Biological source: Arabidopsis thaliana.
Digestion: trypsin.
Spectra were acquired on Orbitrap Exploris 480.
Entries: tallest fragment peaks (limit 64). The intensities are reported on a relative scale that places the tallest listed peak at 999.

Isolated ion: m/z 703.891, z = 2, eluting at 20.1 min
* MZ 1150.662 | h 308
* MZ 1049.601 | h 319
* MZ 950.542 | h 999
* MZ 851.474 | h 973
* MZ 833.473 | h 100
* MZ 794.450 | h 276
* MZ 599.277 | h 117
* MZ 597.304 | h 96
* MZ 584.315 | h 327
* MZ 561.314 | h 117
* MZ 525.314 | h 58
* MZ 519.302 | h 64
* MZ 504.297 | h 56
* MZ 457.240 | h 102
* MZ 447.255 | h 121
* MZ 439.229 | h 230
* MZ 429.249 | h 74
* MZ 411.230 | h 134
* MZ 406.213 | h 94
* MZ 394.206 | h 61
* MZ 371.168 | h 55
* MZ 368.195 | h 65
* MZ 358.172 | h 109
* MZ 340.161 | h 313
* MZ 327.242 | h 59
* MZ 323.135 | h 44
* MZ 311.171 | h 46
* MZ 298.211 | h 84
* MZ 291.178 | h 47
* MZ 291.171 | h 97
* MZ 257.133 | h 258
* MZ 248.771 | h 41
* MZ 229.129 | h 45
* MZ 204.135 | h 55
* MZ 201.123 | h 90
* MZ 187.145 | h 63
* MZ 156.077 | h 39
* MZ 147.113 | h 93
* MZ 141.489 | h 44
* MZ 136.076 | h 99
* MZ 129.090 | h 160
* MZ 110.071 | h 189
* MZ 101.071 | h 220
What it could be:
  AGQTVVGPIHGVSGK, 0.99
Mods: none
Chemical formula: C61H103N19O19
Explained intensity: 74%
Bonds covered: 10 of 14
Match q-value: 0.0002
Neutral mass: 1405.767 Da
Order not shown by the fragments: A1-Q3, P8-I9, G11-V12
Matched peaks: 950.542 (y10), 851.474 (y9), 584.315 (y6), 1049.601 (y11), 340.161 (b4-H2O), 1150.662 (y12), 794.450 (y8), 439.229 (b5-H2O), 101.071 (a2), 110.071 (H immonium), 447.255 (y5), 358.172 (b4), 457.240 (b5), 833.473 (y9-H2O), 291.171 (y3), 147.113 (y1), 201.123 (internal TV), 429.249 (y5-H2O), 525.314 (y11++), 504.297 (internal PIHGV), 204.135 (y2), 229.129 (a3)